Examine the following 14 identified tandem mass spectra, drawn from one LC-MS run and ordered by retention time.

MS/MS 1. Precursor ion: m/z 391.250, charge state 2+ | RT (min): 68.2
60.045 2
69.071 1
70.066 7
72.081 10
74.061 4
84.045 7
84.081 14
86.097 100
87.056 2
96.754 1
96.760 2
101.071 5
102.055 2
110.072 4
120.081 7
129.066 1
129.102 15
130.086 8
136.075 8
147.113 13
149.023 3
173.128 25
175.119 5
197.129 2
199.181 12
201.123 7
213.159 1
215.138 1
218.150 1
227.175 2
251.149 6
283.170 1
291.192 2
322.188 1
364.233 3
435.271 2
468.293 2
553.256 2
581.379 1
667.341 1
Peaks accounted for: {"y1 +K": 147.113, "y2 +A": 218.150, "y4 +HL": 468.293, "y5 +I": 581.379, "y5²⁺": 291.192, "b2 +SL": 201.123, "y1-H2O": 129.102, "y1-NH3": 130.086, "a1": 60.045, "a2": 173.128, "internal LI-CO": 199.181, "internal LI": 227.175, "internal IH": 251.149, "internal HLA": 322.188, "internal LIH": 364.233, "internal IHLA": 435.271, "imm K-NH3": 84.081, "imm L/I": 86.097, "imm H": 110.072}
Peptide call: SLIHLAK
Confidence: 90%
PTMs: none
Theoretical neutral mass: 780.4858 Da
Explained intensity: 75%
Protein match: Enoyl reductase (ER) domain-containing protein (TRIADDRAFT_38130, B3S5J1)
Neutral mass: 780.485 Da

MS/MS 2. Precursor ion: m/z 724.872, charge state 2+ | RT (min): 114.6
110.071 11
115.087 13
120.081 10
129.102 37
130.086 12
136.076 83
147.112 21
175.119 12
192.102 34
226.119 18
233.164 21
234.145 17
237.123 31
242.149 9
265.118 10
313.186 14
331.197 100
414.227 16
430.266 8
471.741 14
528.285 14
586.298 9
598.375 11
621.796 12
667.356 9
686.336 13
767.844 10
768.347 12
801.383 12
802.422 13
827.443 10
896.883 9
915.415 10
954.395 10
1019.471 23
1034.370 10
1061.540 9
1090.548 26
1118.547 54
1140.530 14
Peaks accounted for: {"y1 +K": 147.112, "y2 +S": 234.145, "y3 +P": 331.197, "y4 +V": 430.266, "y12²⁺": 667.356, "b9": 1019.471, "b10 +V": 1118.547, "y1-H2O": 129.102, "y1-NH3": 130.086, "y3-H2O": 313.186, "a10": 1090.548, "imm Y": 136.076}
Peptide call: DAVDREIGYVPSK
Confidence: 90%
PTMs: none
Theoretical neutral mass: 1447.7307 Da
Explained intensity: 52%
Protein match: Acetyl-CoA carboxylase (TRIADDRAFT_22916, B3RSH2)
Neutral mass: 1447.729 Da

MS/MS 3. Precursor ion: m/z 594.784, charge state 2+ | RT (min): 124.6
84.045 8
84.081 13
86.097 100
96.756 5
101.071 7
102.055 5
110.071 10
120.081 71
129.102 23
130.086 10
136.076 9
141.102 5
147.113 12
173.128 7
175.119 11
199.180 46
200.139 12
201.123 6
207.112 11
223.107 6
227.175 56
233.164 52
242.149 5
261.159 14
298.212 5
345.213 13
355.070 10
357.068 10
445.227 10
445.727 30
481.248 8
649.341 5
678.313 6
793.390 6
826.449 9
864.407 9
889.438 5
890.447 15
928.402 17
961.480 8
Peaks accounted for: {"y1 +K": 147.113, "y3 +PT": 345.213, "y6 +AM(+15.99)D": 678.313, "y8 +SY": 928.402, "b2 +FL": 261.159, "y1-H2O": 129.102, "y1-NH3": 130.086, "y8-CH4SO": 864.407, "a2": 233.164, "internal LS-CO": 173.128, "internal LS": 201.123, "imm K-NH3": 84.081, "imm L/I": 86.097, "imm F": 120.081, "imm Y": 136.076}
Peptide call: FLSYAM(+15.99)DPTK
Confidence: 90%
PTMs: oxidation on M6
Theoretical neutral mass: 1187.5533 Da
Explained intensity: 54%
Protein match: Aminopeptidase (TRIADDRAFT_63531, B3RHX6)
Neutral mass: 1187.553 Da

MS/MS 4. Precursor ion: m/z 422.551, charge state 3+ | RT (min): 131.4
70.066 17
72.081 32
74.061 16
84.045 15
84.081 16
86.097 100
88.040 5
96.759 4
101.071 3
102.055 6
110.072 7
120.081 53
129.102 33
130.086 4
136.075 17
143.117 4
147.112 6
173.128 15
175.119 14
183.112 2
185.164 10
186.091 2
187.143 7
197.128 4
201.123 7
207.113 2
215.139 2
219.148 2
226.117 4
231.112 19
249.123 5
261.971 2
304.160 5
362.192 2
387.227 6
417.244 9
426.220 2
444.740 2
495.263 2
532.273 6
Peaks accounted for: {"y1 +R": 175.119, "y2 +E": 304.160, "y3 +L": 417.244, "y4 +D": 532.273, "y6²⁺ +KL": 387.227, "y7²⁺ +D": 444.740, "y8²⁺ +T": 495.263, "a1": 102.055, "a2": 249.123, "imm T": 74.061, "imm E-H2O": 84.045, "imm K-NH3": 84.081, "imm L/I": 86.097, "imm D": 88.040, "imm F": 120.081}
Peptide call: EFTDKLDLER
Confidence: 99%
PTMs: none
Theoretical neutral mass: 1264.6299 Da
Explained intensity: 55%
Protein match: Dynein heavy chain, cytosolic (TRIADDRAFT_24890, B3RXD8)
Neutral mass: 1264.631 Da

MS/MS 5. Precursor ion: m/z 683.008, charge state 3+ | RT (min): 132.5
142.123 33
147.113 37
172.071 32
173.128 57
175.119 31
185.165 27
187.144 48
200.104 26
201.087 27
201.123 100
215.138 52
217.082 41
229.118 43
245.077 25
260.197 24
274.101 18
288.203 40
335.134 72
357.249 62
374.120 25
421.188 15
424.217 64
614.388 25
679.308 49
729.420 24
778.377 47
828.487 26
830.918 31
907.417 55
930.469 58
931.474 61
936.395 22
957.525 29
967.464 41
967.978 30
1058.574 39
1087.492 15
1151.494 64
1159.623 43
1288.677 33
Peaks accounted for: {"y1 +K": 147.113, "y2 +L": 260.197, "y3 +P": 357.249, "y5 +EK": 614.388, "y6 +D": 729.420, "y7 +V": 828.487, "y8 +E": 957.525, "y9 +T": 1058.574, "y10 +T": 1159.623, "y11 +E": 1288.677, "y15²⁺": 830.918, "y18²⁺ +SDA": 967.464, "b2 +IS": 201.123, "a2": 173.128, "internal SDA": 274.101}
Peptide call: ISDASGDLETTEVDEKPLK
Confidence: 99%
PTMs: none
Theoretical neutral mass: 2046.0005 Da
Explained intensity: 37%
Protein match: HP domain-containing protein (TRIADDRAFT_29352, B3S5C5)
Neutral mass: 2046.002 Da

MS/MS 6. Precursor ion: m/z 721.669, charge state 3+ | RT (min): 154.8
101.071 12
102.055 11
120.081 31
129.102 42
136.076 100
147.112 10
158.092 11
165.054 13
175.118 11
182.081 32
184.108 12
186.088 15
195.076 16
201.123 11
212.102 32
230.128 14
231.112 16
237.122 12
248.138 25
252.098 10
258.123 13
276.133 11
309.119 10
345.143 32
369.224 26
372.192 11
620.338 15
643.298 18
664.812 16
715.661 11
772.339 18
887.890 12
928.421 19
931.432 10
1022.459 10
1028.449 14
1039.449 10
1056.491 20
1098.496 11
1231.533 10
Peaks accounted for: {"y1 +R": 175.118, "y3 +PP": 369.224, "y5 +C(+57.02)N": 643.298, "y6 +E": 772.339, "y8 +GV": 928.421, "y9 +Q": 1056.491, "y15²⁺": 887.890, "b2 +QF": 276.133, "y1-NH3": 158.092, "y9-NH3": 1039.449, "b2-H2O": 258.123, "b3-NH3": 372.192, "a1": 101.071, "a2": 248.138, "precursor-H2O³⁺": 715.661, "imm E": 102.055, "imm F": 120.081}
Peptide call: QFLSDLC(+57.02)DKQGVEC(+57.02)NPPR
Confidence: 90%
PTMs: carbamidomethylation on C7 and carbamidomethylation on C14
Theoretical neutral mass: 2161.9885 Da
Explained intensity: 37%
Protein match: Lysine--tRNA ligase (TRIADDRAFT_50208, B3RVL3)
Neutral mass: 2161.985 Da

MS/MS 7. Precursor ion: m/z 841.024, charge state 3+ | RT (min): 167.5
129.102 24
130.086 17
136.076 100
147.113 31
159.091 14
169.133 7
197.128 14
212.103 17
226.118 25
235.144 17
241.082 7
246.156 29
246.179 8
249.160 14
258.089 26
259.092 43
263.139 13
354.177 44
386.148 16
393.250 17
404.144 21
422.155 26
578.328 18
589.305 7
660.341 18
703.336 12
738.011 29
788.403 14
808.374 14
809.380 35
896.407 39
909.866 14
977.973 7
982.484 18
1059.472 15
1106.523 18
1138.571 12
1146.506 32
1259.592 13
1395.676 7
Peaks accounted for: {"y1 +K": 147.113, "y2 +V": 246.179, "y3 +F": 393.250, "y3²⁺": 197.128, "y5 +GQ": 578.328, "y14²⁺": 909.866, "b2 +VY": 263.139, "b6": 703.336, "y1-H2O": 129.102, "y1-NH3": 130.086, "a2": 235.144, "internal PQQ": 354.177, "internal QPC(+57.02)": 386.148, "imm Y": 136.076}
Peptide call: VYSPQQPC(+57.02)QEC(+57.02)DQC(+57.02)YGQFVK
Confidence: 90%
PTMs: carbamidomethylation on C8, carbamidomethylation on C11 and carbamidomethylation on C14
Theoretical neutral mass: 2520.0508 Da
Explained intensity: 41%
Protein match: Uncharacterized protein (TRIADDRAFT_21436, B3RNB7)
Neutral mass: 2520.050 Da

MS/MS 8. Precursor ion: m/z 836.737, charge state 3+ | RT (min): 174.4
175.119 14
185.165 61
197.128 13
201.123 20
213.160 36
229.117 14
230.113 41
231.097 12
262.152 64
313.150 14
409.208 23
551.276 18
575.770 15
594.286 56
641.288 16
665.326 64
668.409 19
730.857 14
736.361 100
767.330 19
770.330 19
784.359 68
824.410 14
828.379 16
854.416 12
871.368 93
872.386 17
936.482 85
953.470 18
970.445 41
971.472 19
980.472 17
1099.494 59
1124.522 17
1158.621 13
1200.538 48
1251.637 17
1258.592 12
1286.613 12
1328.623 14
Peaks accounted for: {"y1 +R": 175.119, "y2 +S": 262.152, "y5 +TYD": 641.288, "y6 +E": 770.330, "y8 +VT": 970.445, "y9 +E": 1099.494, "y10 +T": 1200.538, "b2 +ID": 229.117, "b7": 784.359, "b9 +PV": 980.472, "b7-NH3": 767.330, "a2": 201.123, "internal PV": 197.128, "internal TQ": 230.113, "internal TE": 231.097}
Peptide call: IDQGQQNPVVTQTEVTETYDSR
Confidence: 99%
PTMs: none
Theoretical neutral mass: 2507.1776 Da
Explained intensity: 37%
Protein match: Inner membrane component domain-containing protein (TRIADDRAFT_60970, B3S9N4)
Neutral mass: 2507.189 Da

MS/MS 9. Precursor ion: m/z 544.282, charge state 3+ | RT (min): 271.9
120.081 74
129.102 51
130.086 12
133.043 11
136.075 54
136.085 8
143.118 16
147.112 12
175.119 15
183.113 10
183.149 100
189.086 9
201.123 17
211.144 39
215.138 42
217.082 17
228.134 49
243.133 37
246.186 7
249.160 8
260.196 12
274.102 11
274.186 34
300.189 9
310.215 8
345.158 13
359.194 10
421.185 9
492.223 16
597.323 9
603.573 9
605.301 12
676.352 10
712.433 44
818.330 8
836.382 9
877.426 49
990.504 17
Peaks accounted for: {"y1 +K": 147.112, "y3 +C(+57.02)N": 421.185, "y4 +A": 492.223, "y5 +L": 605.301, "y6 +A": 676.352, "y7 +C(+57.02)": 836.382, "b2 +SE": 217.082, "b3 +G": 274.102, "y1-H2O": 129.102, "y1-NH3": 130.086, "a2": 189.086, "imm C(cam)": 133.043}
Peptide call: SEGIVPLVC(+57.02)ALAC(+57.02)NK
Confidence: 90%
PTMs: carbamidomethylation on C9 and carbamidomethylation on C13
Theoretical neutral mass: 1629.8218 Da
Explained intensity: 20%
Protein match: Ran-GTPase activating protein 1 C-terminal domain-containing protein (TRIADDRAFT_56415, B3RY26)
Neutral mass: 1629.824 Da

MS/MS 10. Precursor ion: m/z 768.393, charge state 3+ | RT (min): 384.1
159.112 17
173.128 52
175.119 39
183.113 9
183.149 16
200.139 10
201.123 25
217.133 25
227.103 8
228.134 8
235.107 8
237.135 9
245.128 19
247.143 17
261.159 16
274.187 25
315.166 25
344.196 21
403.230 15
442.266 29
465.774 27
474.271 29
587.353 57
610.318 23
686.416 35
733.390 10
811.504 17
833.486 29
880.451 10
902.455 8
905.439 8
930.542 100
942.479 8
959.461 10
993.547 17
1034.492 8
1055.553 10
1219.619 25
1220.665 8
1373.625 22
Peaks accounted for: {"y1 +R": 175.119, "y2 +V": 274.187, "y3 +E": 403.230, "y4 +A": 474.271, "y5 +I": 587.353, "y6 +V": 686.416, "y7 +F": 833.486, "y8 +P": 930.542, "y8²⁺": 465.774, "b2 +AK": 200.139, "b4 +EL": 442.266, "b14": 1373.625, "b2-NH3": 183.113, "b5-H2O²⁺": 261.159, "internal PF-CO": 217.133, "internal PF": 245.128, "internal FV": 247.143, "internal PFV": 344.196}
Peptide call: AKELPAADFGGNSDPFVIAEVR
Confidence: 90%
PTMs: none
Theoretical neutral mass: 2302.1594 Da
Explained intensity: 61%
Protein match: C2 domain-containing protein (TRIADDRAFT_60419, B3S861)
Neutral mass: 2302.157 Da

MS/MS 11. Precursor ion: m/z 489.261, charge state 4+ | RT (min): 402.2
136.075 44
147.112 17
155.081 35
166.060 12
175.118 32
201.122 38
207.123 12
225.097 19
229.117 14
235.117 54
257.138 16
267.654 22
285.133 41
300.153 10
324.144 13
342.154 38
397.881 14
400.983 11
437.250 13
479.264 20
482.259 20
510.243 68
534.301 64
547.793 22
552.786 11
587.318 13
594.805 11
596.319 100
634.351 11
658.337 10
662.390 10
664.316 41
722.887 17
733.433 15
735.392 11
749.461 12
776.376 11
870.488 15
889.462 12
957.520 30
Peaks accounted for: {"y1 +R": 175.118, "y3 +YV": 437.250, "y4 +P": 534.301, "y4²⁺": 267.654, "y5 +K": 662.390, "y6 +A": 733.433, "y7 +H": 870.488, "y8 +S": 957.520, "y8²⁺": 479.264, "y9²⁺ +H": 547.793, "y10²⁺ +P": 596.319, "y10³⁺": 397.881, "y13²⁺ +PGV": 722.887, "y13³⁺": 482.259, "b2 +HF": 285.133, "b3 +G": 342.154, "b5 +PA": 510.243, "b7 +PG": 664.316, "y10-H2O²⁺": 587.318, "b3-H2O": 324.144, "a2": 257.138, "internal GP": 155.081, "internal PH-CO": 207.123, "internal HS": 225.097, "internal PH": 235.117, "internal PHSHAK": 658.337, "imm Y": 136.075}
Peptide call: HFGPAPGVPHSHAKPYVR
Confidence: 99%
PTMs: none
Theoretical neutral mass: 1953.0122 Da
Explained intensity: 82%
Protein match: Large ribosomal subunit protein uL15/eL18 domain-containing protein (TRIADDRAFT_52962, B3RMX6)
Neutral mass: 1953.015 Da

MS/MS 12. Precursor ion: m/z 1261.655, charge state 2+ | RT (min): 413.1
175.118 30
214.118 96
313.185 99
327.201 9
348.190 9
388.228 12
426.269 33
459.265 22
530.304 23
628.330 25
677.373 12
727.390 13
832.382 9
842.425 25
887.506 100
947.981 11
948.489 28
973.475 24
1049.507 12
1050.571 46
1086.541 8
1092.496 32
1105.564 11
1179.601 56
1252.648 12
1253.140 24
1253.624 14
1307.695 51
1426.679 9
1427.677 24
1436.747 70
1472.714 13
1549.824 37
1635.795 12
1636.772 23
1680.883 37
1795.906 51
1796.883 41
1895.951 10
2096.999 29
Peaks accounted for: {"y1 +R": 175.118, "y3 +VN": 388.228, "y4 +A": 459.265, "y5 +A": 530.304, "y6 +F": 677.373, "y8 +PL": 887.506, "y9 +Y": 1050.571, "y10 +E": 1179.601, "y11 +K": 1307.695, "y12 +E": 1436.747, "y13 +I": 1549.824, "y14 +M": 1680.883, "y15 +D": 1795.906, "y16²⁺ +V": 947.981, "y18 +SD": 2096.999, "y19²⁺ +I": 1105.564, "b2 +VN": 214.118, "b3 +V": 313.185, "b4 +I": 426.269, "b6 +SD": 628.330, "b7 +V": 727.390, "b8 +D": 842.425, "b9 +M": 973.475, "b10 +I": 1086.541, "b13 +EKE": 1472.714, "b14 +Y": 1635.795, "precursor-H2O²⁺": 1252.648, "precursor-NH3²⁺": 1253.140, "internal NVI": 327.201}
Peptide call: VNVISDVDMIEKEYPLFAAVNR
Confidence: 99%
PTMs: none
Theoretical neutral mass: 2521.2887 Da
Explained intensity: 82%
Protein match: Cytosol aminopeptidase domain-containing protein (TRIADDRAFT_28416, B3S3I1)
Neutral mass: 2521.295 Da

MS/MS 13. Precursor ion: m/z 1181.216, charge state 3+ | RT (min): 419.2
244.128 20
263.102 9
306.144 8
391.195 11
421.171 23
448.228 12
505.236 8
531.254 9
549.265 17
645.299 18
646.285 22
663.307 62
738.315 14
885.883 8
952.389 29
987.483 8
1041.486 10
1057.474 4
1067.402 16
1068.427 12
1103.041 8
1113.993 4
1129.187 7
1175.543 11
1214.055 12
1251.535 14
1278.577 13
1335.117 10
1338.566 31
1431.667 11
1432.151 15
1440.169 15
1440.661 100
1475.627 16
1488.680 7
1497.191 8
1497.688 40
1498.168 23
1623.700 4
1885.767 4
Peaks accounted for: {"y3 +SWR": 448.228, "y7": 952.389, "y10 +AID": 1251.535, "y11 +S": 1338.566, "y12 +H": 1475.627, "y12²⁺": 738.315, "y24²⁺": 1440.169, "y25²⁺ +N": 1497.191, "b3 +SAF": 306.144, "b4 +D": 421.171, "b5 +K": 549.265, "b6 +N": 663.307, "b9 +PNL": 987.483, "y25-NH3²⁺": 1488.680, "b5-H2O": 531.254, "b6-H2O": 645.299, "b6-NH3": 646.285, "precursor-NH3³⁺": 1175.543, "internal DK": 244.128, "internal FD": 263.102, "internal FDK": 391.195, "internal FDKN": 505.236}
Peptide call: SAFDKNPNLESLLLDDFFHSAIDSC(+57.02)QESWR
Confidence: 90%
PTMs: carbamidomethylation on C25
Theoretical neutral mass: 3540.6256 Da
Explained intensity: 55%
Protein match: 6-phosphogluconate dehydrogenase, decarboxylating (TRIADDRAFT_64046, B3S0A8)
Neutral mass: 3540.626 Da

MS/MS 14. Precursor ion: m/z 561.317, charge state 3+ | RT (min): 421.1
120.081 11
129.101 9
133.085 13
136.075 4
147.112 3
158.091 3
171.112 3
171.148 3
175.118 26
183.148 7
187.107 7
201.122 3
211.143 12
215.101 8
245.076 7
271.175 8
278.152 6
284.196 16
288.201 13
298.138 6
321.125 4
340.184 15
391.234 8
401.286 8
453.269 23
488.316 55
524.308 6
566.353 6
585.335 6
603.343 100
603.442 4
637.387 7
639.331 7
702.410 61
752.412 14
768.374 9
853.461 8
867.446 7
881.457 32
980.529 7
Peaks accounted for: {"y1 +R": 175.118, "y2 +L": 288.201, "y3 +I": 401.286, "y4 +S": 488.316, "y5 +D": 603.343, "y6 +V": 702.410, "b2 +LP": 211.143, "b4 +LE": 453.269, "b5 +L": 566.353, "b6 +A": 637.387, "b7 +D": 752.412, "b8 +E": 881.457, "b9 +V": 980.529, "y1-NH3": 158.091, "y2-NH3": 271.175, "y5-H2O": 585.335, "a2": 183.148, "a8": 853.461, "internal VD-CO": 187.107, "internal SI": 201.122, "internal VD": 215.101, "internal DE": 245.076, "internal PLE": 340.184, "internal PLELA": 524.308, "internal PLELAD": 639.331}
Peptide call: LPLELADEVVDSILR
Confidence: 99%
PTMs: none
Theoretical neutral mass: 1680.9298 Da
Explained intensity: 81%
Protein match: Tubulin-specific chaperone D (TRIADDRAFT_21306, B3RN09)
Neutral mass: 1680.929 Da

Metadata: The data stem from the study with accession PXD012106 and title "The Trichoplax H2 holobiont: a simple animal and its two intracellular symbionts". This one is from Trichoplax sp. H2. Metaproteomics of whole Trichoplax H2 animals hosting two intracellular bacterial symbionts. Pooled samples of 10 or 30 individuals were analysed to characterise symbiont physiology. No experimental contrast between conditions is designed. Sample conditions: material: whole animals. The proteins were cleaved with trypsin. For these measurements the instrument was Q Exactive and fragmentation was done by HCD.